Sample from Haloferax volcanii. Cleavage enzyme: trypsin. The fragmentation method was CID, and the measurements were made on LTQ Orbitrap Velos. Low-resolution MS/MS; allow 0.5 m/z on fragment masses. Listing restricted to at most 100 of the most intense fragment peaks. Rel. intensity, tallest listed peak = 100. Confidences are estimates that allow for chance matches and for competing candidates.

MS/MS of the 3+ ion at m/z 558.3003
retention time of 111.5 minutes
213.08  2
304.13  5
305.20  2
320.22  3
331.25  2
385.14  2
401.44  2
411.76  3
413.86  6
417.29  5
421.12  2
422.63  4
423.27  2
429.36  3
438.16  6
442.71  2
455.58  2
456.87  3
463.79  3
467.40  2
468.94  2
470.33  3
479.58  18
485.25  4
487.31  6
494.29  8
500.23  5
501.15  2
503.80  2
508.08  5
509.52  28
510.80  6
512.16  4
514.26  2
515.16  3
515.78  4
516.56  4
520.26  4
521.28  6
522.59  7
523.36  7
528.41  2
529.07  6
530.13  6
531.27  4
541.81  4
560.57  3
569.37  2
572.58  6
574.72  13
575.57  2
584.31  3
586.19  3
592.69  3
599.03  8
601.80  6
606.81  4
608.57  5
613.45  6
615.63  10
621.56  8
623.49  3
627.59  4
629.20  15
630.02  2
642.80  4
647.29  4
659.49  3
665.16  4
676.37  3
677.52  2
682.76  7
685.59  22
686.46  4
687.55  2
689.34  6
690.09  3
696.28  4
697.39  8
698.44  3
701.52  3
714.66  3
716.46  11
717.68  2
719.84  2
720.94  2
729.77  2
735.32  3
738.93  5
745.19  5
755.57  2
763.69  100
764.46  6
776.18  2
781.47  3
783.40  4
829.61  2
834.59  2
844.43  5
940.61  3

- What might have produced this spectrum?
  RSEELASALGELLRE - 99%

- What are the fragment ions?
  304.13: y2
417.29: y3
479.58: b9(2+)
494.29: y9(2+)
509.52: b14(3+)
615.63: b5
629.20: b12(2+)
659.49: y5
685.59: b13(2+)
716.46: y6
763.69: b14(2+)
829.61: y7
844.43: b8

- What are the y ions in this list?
  y2, y3, y5, y6, y7 and y9.

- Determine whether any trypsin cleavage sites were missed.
  2 missed, following R1 and R14.